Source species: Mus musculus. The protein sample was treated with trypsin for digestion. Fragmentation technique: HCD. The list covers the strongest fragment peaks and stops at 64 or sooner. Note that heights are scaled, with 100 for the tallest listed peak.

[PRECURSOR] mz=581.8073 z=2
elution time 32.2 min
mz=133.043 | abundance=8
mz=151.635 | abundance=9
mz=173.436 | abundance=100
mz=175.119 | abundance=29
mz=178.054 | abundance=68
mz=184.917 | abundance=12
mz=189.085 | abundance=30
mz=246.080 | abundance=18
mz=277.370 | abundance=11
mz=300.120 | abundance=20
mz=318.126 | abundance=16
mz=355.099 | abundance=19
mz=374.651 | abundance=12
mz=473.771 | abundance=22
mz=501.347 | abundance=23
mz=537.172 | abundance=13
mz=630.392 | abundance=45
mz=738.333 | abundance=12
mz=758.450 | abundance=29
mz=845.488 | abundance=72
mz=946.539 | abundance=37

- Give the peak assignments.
  y(1)+ +R at 175.119; y(4)+ +VVK at 501.347; y(5)+ +E at 630.392; y(6)+ +Q at 758.450; y(7)+ +S at 845.488; y(8)+ +T at 946.539; y(8)++ at 473.771; b(3)+ +DTT at 318.126; b(3)-H2O+ at 300.120; a(2)+ at 189.085

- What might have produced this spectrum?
  DTTSQEVVKR - 99%

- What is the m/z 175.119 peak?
  The peak at m/z 175.119 is y(1)+: the last residue (R), charge 1+.

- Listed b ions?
  b3.

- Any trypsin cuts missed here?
  1 found, after K9.

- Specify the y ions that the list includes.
  y1, y4, y5, y6, y7 and y8.